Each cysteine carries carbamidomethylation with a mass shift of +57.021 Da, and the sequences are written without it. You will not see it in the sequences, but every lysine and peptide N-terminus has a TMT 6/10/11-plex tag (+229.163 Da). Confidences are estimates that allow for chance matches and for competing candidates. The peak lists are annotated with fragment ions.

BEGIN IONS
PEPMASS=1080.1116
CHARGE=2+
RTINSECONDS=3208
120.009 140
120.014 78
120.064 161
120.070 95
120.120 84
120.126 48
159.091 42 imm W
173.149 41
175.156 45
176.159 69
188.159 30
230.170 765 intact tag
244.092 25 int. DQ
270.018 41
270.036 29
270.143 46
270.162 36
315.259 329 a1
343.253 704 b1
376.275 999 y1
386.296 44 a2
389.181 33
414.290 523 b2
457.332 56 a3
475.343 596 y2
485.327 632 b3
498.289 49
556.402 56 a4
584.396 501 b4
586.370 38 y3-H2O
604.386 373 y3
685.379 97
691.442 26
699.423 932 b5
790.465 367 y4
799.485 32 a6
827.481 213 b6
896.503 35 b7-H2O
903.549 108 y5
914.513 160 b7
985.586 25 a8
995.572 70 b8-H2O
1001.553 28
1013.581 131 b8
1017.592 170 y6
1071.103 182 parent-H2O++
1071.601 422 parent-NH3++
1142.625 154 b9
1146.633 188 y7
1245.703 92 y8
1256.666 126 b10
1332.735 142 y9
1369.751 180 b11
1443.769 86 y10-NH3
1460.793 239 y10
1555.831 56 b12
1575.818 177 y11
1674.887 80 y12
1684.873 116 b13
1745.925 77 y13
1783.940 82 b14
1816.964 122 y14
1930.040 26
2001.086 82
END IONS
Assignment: IAAVDQSVENLWEVK [near certain]
Chemical formula: C92[13C]8H161N21[15N]2O29; Mass error: +2.2 ppm; Share of listed intensity explained: 89%; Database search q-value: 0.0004; Protein: Pyruvate:ferredoxin oxidoreductase (nifJ, A0ABX6NC80); Location: 600-614; Taxon: Oceanidesulfovibrio marinus; Neutral mass: 2158.209 Da; Stretches of unproven order: none

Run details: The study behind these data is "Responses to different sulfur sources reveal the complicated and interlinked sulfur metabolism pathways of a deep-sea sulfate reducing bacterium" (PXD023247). This one is from Oceanidesulfovibrio marinus. Sample details: run type: fraction series; strain: CS1; material: cells. Digestion enzyme: trypsin. The mass spectrometer used was Q Exactive Plus, with HCD as the fragmentation method.